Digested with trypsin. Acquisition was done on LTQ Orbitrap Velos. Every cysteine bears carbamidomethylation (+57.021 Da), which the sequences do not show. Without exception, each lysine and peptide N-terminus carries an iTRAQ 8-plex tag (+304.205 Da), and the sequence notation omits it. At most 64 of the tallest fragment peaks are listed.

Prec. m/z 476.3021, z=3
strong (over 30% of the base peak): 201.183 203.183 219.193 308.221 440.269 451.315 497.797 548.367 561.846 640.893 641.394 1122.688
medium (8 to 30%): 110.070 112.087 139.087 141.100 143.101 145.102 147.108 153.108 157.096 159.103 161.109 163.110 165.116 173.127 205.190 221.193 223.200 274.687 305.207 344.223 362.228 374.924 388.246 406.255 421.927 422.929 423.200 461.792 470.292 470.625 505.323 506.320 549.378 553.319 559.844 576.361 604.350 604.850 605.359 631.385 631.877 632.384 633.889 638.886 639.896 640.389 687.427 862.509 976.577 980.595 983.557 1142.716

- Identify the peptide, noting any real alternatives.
  * TVAFRPK, probability 0.98

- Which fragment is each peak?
  y_1 at 451.315, y_2 at 548.367, y_2++ at 274.687, y_5++ at 461.792, b_1 at 406.255, b_2 at 505.323, b_3 at 576.361, b_5++ at 440.269, b_6 at 976.577, y_3-NH3++ at 344.223, b_5-NH3 at 862.509, precursor-H2O+++ at 470.292, precursor-NH3+++ at 470.625, imm R-NH3 at 112.087

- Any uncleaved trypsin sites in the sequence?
  The peptide contains none.

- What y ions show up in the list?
  y1, y2 and y5.

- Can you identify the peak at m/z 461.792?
  m/z: 461.792 | Ion: y_5++ | Description: the last 5 residues (AFRPK), charge 2+